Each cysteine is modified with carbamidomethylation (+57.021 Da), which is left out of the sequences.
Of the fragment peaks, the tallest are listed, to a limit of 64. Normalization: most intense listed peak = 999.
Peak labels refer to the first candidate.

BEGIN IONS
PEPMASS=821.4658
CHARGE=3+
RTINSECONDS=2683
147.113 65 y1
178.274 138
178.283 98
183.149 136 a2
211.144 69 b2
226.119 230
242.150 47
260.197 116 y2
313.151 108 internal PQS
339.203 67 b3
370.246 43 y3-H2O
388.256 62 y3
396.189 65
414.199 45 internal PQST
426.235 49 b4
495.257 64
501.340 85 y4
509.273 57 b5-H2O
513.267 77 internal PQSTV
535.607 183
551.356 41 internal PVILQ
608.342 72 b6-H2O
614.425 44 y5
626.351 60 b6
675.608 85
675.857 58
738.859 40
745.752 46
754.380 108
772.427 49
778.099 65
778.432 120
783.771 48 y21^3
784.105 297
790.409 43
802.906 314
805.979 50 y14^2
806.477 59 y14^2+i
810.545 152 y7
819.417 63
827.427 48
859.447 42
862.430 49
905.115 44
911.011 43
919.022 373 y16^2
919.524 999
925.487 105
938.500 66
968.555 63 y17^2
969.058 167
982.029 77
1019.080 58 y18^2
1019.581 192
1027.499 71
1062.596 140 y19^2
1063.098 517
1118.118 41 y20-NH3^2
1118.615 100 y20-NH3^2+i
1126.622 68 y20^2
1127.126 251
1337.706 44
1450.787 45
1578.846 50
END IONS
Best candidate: LPQSTVPEMQRSNLAPVILQLK
Posterior probability: 99%
Mass error: +1.2 ppm
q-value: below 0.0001

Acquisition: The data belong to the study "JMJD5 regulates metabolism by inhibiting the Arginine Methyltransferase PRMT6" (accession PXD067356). Organisms in this study: Homo sapiens and Mus musculus. Recorded for this sample: genotype: JMJD5 wild type. Protein cleavage by trypsin. Precursors were fragmented using HCD; instrument: Orbitrap Fusion Lumos.